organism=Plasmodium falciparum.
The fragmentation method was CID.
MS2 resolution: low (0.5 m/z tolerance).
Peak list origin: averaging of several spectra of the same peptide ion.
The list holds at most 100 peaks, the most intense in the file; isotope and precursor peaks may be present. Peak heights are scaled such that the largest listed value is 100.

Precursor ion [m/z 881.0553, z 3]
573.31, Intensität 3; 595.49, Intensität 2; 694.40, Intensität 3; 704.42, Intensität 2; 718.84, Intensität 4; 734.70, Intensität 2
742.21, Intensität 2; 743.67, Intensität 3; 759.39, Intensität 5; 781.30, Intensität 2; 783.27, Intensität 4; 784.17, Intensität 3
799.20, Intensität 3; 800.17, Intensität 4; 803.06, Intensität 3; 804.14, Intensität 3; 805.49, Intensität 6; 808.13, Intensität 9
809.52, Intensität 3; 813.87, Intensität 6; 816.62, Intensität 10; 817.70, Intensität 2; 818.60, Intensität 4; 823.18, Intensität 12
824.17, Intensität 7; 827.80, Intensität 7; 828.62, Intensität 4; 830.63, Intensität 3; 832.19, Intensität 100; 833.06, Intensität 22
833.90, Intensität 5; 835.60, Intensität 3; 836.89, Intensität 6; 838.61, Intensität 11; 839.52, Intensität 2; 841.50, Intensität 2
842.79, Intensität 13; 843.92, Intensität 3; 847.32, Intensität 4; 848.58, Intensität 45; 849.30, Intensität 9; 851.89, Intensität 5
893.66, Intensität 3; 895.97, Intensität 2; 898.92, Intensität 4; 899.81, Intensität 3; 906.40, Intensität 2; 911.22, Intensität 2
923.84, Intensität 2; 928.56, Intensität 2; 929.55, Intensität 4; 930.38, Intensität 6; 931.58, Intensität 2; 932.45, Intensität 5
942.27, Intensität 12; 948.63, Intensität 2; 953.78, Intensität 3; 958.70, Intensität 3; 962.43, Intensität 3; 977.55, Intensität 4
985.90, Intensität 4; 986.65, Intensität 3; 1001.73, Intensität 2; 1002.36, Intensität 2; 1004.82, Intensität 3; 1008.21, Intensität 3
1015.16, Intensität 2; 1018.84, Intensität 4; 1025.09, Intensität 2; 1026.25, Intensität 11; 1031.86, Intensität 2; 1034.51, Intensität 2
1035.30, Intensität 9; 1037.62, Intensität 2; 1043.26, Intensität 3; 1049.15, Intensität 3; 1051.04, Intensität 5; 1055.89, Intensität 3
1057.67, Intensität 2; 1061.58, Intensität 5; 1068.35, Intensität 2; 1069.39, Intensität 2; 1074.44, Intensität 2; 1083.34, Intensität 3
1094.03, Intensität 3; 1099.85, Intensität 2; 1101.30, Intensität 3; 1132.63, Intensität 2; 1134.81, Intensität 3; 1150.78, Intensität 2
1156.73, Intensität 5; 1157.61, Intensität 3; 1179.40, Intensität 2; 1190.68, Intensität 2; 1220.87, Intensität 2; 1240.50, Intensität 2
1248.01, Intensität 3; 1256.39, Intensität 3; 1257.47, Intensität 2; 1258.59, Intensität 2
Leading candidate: SNELEGEGINLS[Phospho]EQGGENITDLDK (95%)
Calculated mass: 2640.1440 Da; Residues the ladder does not order: S1-E5, G6-E7, I9-Q14, G15-E17, I19-K24
Assigned peaks: {"704.42": "y6", "818.60": "y7", "1061.58": "y10", "942.27": "y17²⁺", "1035.30": "y19²⁺", "759.39": "b7", "816.62": "b8", "808.13": "y15-H3PO4²⁺", "1026.25": "b19²⁺ or y19-H2O²⁺", "848.58": "parent-H3PO4³⁺", "817.70": "b8+i"}